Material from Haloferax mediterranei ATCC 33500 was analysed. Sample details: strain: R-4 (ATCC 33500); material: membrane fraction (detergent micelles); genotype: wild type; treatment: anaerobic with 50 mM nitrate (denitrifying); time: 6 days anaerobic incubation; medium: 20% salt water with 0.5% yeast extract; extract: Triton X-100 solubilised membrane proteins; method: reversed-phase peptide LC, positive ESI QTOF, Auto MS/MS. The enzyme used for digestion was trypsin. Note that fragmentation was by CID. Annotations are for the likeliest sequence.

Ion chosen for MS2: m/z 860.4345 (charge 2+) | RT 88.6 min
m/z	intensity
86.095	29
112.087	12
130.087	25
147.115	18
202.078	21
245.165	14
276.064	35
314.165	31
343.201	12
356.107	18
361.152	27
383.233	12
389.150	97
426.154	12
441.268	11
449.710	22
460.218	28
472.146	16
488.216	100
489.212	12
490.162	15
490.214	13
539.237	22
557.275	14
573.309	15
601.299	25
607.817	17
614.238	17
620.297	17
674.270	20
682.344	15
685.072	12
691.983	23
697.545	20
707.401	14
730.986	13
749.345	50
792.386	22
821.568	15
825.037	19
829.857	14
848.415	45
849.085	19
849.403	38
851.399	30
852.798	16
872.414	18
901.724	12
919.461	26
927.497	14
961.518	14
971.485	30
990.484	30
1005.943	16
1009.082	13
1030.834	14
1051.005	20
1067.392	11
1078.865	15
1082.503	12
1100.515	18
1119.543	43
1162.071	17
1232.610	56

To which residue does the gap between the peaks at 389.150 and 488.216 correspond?
Gap: 99.066 | Match: valine (V) | Residue mass: 99.068

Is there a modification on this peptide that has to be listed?
Yep: carbamidomethylation on C1.

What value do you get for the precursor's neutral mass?
Take the m/z, subtract 1.00728, multiply what remains by 2, and you get 1718.854 Da.

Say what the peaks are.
{"147.115": "y1", "620.297": "y5", "749.345": "y6", "848.415": "y7", "919.461": "y8", "990.484": "y9", "1119.543": "y10", "1232.610": "y11", "276.064": "b2", "389.150": "b3", "488.216": "b4", "601.299": "b5", "872.414": "b8", "971.485": "b9", "1100.515": "b10", "130.087": "y1-NH3", "607.817": "y11-H2O^2", "1082.503": "b10-H2O", "361.152": "a3", "460.218": "a4", "851.399": "precursor-H2O^2", "441.268": "internal-DLVI", "490.162": "internal-ENMD", "86.095": "Imm-L/I"}

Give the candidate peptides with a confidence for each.
C(+57.02)DLVIEAAVENMDIK
ID confidence: very likely, 90%

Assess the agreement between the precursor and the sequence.
Error in ppm: +18.9 (calculated m/z 860.4182).

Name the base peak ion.
m/z 488.216 is assigned as b4, that is, the first 4 residues (CDLV), charge 1+.

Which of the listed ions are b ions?
b2, b3, b4, b5, b8, b9 and b10.